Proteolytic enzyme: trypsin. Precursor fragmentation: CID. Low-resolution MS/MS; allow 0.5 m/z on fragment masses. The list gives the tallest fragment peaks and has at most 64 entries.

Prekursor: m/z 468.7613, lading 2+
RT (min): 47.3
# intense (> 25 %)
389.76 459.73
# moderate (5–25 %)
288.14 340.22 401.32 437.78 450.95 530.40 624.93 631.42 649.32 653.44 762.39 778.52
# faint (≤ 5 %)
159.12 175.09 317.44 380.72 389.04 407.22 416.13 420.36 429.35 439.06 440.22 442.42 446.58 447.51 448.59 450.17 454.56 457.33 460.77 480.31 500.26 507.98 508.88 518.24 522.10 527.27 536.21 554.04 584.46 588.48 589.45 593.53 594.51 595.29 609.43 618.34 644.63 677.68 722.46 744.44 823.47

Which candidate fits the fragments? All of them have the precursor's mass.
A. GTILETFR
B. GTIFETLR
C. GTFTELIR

It is C, GTFTELIR.

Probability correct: 99%
Explained peaks:
mz,ion
459.73,parent-H2O++
389.76,y6++
631.42,y5
778.52,y6
288.14,b3-H2O or y2
762.39,b7
530.40,y4
401.32,y3
649.32,b6
536.21,b5
175.09,y1
407.22,b4
440.22,y7++
518.24,b5-H2O
744.44,b7-H2O
380.72,y6-H2O++